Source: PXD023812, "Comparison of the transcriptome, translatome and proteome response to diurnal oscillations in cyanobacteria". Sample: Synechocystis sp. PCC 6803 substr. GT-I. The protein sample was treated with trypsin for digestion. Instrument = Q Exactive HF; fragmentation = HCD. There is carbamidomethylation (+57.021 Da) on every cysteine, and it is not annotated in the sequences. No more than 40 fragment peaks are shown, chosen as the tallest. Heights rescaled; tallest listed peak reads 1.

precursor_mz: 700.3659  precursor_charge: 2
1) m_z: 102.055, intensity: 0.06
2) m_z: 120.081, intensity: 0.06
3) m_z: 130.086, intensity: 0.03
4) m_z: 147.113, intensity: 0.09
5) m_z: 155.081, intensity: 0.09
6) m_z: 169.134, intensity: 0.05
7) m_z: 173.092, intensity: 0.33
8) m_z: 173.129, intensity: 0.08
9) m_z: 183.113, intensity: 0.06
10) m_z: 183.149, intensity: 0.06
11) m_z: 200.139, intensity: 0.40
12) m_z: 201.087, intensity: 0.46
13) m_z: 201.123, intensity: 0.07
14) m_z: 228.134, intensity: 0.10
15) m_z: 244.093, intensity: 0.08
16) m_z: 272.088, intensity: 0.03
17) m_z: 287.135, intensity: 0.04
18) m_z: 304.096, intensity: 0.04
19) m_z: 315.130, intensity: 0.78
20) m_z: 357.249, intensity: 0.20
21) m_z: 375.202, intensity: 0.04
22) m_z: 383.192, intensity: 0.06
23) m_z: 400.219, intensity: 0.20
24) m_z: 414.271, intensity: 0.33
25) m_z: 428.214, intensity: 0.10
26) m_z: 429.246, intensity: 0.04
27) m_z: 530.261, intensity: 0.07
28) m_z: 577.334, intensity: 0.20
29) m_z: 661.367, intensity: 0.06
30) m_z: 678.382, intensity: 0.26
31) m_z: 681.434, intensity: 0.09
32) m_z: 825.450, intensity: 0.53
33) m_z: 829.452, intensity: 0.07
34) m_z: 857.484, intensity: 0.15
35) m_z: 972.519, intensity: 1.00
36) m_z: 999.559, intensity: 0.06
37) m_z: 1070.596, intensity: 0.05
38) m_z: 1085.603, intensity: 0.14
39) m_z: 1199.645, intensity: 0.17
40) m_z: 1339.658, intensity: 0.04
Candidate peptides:
* AENIFFTYGPIK, 99%
Modifications: none
Mass error: -0.8 ppm
Protein match: Slr1506 protein (slr1506, P73946)
Protein positions: 77-88
Species: Synechocystis sp.
Observed mass: 1398.717 Da
What each peak is:
- 102.055: imm E
- 120.081: imm F
- 130.086: y1-NH3
- 147.113: y1
- 155.081: int GP
- 173.092: a2
- 200.139: int NI-CO
- 201.087: b2
- 228.134: int NI
- 244.093: int EN
- 287.135: a3
- 315.130: b3
- 357.249: y3
- 375.202: int NIF
- 400.219: a4
- 414.271: y4
- 428.214: b4
- 577.334: y5
- 678.382: y6
- 825.450: y7
- 972.519: y8
- 1085.603: y9
- 1199.645: y10